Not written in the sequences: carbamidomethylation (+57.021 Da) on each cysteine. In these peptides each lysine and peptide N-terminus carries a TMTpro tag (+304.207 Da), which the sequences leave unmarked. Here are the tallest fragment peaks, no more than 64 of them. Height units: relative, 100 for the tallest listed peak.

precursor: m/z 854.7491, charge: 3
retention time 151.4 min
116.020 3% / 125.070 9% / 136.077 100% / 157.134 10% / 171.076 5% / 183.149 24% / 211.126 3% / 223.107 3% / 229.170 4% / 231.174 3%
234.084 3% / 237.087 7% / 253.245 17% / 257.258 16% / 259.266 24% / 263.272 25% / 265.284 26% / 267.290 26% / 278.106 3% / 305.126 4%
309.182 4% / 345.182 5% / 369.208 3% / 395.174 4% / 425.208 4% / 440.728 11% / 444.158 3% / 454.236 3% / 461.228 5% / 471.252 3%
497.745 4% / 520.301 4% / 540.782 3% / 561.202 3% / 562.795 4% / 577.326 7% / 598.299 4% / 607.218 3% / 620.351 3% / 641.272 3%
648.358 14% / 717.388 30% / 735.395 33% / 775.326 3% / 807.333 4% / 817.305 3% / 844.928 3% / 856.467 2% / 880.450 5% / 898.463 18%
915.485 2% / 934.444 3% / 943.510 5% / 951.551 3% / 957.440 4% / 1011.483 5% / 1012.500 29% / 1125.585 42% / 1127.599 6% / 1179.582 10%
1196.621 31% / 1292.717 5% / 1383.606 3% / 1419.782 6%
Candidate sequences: {"GGTGASYNLAIEEACTYGDPIV": "high, 90%"}
Monoisotopic mass: 2561.2280 Da
Matched intensity: 47%
Backbone bonds with an ion: 8 of 21
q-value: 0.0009
Protein: Cathepsin Z (ctsz, Q9EPP7)
Protein positions: 285-306
Taxon: Cricetulus griseus
Measured neutral mass: 2561.225 Da
Order taken from the database: G1-T3, I11-V22
Peak annotations:
mz,ion
136.077,Y immonium
520.301,b3
577.326,b4
648.358,b5
717.388,b6-H2O
735.395,b6
880.450,b7-H2O
898.463,b7
1012.500,b8
1125.585,b9
1196.621,b10

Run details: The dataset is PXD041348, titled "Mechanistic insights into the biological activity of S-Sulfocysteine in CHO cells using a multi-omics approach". The analysed material came from Cricetulus griseus. The sample was digested using trypsin. Data were collected on timsTOF Pro.